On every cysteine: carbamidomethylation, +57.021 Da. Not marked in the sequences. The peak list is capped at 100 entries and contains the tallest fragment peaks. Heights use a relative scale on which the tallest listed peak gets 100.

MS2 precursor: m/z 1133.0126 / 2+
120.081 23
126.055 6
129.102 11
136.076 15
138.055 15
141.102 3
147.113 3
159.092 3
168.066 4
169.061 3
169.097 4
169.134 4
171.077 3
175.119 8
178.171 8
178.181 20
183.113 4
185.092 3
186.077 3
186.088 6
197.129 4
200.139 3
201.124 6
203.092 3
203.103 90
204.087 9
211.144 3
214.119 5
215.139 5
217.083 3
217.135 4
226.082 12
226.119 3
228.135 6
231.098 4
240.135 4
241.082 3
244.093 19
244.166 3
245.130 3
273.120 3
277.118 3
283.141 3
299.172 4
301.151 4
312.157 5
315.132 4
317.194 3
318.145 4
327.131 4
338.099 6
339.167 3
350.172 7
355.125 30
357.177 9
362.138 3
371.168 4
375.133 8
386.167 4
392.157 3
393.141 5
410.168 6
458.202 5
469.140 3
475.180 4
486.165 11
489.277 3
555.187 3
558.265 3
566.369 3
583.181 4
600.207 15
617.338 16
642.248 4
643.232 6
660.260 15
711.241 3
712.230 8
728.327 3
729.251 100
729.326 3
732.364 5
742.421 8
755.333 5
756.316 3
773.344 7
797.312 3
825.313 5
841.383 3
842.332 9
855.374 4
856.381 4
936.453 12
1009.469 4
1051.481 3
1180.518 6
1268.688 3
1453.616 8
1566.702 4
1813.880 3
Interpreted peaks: imm F (120.081); internal IS-H2O (183.113); y2-H2O (185.092); internal GQ (186.088); internal IT-H2O (197.129); internal IS (201.124); y2 (203.103); internal IT (215.139); internal FP-CO (217.135); b2 (226.082); internal NE (244.093); internal FP (245.130); internal SGQ (273.120); internal NAI (299.172); a3 (327.131); b3-NH3 (338.099); internal NEL-H2O (339.167); y3 (350.172); b3 (355.125); internal NEL (357.177); internal GQNA (371.168); internal NEM (375.133); b4-NH3 (469.140); b4 (486.165); b5-NH3 (583.181); b5 (600.207); b6-H2O (711.241); b6-NH3 (712.230); b6 (729.251); b7-NH3 (825.313); b7 (842.332)
Proposed sequence: [Gln->pyro-Glu]-QNEMNELISDSGQNAITSFPS (strong, 90%)
Chemical formula: C94H145N25O38S
Calculated monoisotopic mass: 2263.9903 Da
Mass error: +9.0 ppm
Matched intensity: 53%
From protein: Gap junction beta-6 protein (Gjb6, P70689)
Taxon: Mus musculus
Observed mass: 2264.011 Da
Order taken from the database: Q1-N2, I8-S18, P20-S21

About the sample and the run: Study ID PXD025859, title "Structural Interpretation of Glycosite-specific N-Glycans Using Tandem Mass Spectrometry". Sample conditions: organism: Mus musculus; material: brain; treatment: hexosaminidase. The protease here was trypsin. The mass spectrometer used was Orbitrap Fusion Lumos, with HCD as the fragmentation method.